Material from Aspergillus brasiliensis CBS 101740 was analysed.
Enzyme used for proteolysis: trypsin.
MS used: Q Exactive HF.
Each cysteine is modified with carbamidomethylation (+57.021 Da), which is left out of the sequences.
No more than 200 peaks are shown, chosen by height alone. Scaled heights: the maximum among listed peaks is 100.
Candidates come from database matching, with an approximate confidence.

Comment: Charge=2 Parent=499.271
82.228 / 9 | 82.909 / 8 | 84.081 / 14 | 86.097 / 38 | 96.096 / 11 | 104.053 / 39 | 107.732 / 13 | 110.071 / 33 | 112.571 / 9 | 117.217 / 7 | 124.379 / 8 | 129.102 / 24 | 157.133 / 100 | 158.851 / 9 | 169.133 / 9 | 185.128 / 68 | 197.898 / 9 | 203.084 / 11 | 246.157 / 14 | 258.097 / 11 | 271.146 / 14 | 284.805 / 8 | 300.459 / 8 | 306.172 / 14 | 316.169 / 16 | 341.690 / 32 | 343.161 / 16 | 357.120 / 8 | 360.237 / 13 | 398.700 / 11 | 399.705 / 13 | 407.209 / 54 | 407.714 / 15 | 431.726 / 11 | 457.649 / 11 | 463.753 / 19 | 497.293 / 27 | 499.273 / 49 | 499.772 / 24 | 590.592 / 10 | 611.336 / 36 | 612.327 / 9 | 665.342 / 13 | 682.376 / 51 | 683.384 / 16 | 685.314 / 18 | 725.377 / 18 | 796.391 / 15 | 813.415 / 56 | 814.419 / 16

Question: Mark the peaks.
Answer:
- 84.081: imm K-NH3
- 86.097: imm L/I
- 104.053: imm M
- 110.071: imm H
- 129.102: y1-H2O
- 157.133: a2
- 185.128: b2
- 203.084: int MA
- 306.172: y5++
- 316.169: b3
- 341.690: y6++
- 360.237: y3
- 398.700: y7-NH3++
- 407.209: y7++
- 407.714: y7++ M+1
- 463.753: y8++
- 497.293: y4
- 499.273: precursor++
- 499.772: precursor++ M+1
- 611.336: y5
- 665.342: y6-NH3
- 682.376: y6
- 683.384: y6 M+1
- 796.391: y7-NH3
- 813.415: y7
- 814.419: y7 M+1

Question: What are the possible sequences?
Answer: ALMANHGRK
Reliability: 99%

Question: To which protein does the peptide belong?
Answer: Catalase (ASPBRDRAFT_130627, A0A1L9UD77), residues 533 to 541.

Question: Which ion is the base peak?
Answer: That peak, m/z 157.133, is a2: the first 2 residues (AL), charge 1+, minus CO.

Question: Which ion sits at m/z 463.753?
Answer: m/z 463.753 is due to y8++, that is, the last 8 residues (LMANHGRK), charge 2+.